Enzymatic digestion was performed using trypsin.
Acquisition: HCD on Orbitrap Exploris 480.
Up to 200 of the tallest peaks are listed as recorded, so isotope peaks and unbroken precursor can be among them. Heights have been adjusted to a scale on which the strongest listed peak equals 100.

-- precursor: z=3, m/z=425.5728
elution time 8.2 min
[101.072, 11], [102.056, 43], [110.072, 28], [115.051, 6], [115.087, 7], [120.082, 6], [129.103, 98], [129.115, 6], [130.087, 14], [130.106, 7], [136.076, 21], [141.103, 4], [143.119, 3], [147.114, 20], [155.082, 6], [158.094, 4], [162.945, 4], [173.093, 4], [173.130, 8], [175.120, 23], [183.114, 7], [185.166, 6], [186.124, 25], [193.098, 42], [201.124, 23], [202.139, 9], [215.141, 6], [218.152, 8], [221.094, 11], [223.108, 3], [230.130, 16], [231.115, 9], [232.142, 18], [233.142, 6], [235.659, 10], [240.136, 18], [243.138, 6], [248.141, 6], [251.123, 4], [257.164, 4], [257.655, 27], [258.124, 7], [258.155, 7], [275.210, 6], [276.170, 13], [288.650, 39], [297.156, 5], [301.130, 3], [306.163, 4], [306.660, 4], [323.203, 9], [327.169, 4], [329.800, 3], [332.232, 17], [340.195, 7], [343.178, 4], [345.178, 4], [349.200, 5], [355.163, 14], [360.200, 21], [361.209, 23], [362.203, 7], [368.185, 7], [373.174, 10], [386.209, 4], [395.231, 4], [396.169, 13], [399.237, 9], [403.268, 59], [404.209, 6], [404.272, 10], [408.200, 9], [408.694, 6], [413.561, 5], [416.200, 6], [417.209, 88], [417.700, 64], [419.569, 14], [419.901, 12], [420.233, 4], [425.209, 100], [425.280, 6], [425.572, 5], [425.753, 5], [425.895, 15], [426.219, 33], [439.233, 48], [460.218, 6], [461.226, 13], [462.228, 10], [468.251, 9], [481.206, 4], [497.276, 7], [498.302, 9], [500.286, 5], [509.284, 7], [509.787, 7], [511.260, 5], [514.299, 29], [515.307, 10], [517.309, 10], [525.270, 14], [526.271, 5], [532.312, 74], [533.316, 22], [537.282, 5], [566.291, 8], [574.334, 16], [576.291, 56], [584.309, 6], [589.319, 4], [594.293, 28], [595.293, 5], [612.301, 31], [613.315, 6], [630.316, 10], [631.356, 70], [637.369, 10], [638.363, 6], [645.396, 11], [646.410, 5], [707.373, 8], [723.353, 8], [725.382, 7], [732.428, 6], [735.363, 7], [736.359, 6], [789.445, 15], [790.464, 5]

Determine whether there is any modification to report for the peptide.
No, none.

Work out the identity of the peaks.
ion	m/z
y1	147.114
y2	275.210
y3	332.232
y4	403.268
y4^2+	202.139
y5	532.312
y6	645.396
y6^2+	323.203
y7	732.428
y8	789.445
y8^2+	395.231
y10^2+	509.284
b3	373.174
b6	630.316
y1-18	129.103
y1-17	130.087
y5-18	514.299
y5-18^2+	257.655
y10-18^2+	500.286
b2-18	240.136
b3-18	355.163
b4-18	468.251
b5-18	525.270
b6-18	612.301
b6-18^2+	306.660
b7-18	725.382
a1	102.056
a3	345.178
p-18^3+	419.569
p^3+	425.572
int AGK	257.164
int EAGK	386.209
y1-18 13C	130.106
y5-18^2+ 13C	258.155
y4 13C	404.272
p-18^3+ 13C	419.901
p-18^3+ 13C2	420.233
y10^2+ 13C	509.787
y5-18 13C	515.307
b5-18 13C	526.271
y5 13C	533.316

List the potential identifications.
EKDLGSLEAGKK
P(correct): 0.99

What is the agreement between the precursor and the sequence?
Since the calculated m/z is 425.5699, the error works out to +6.9 ppm.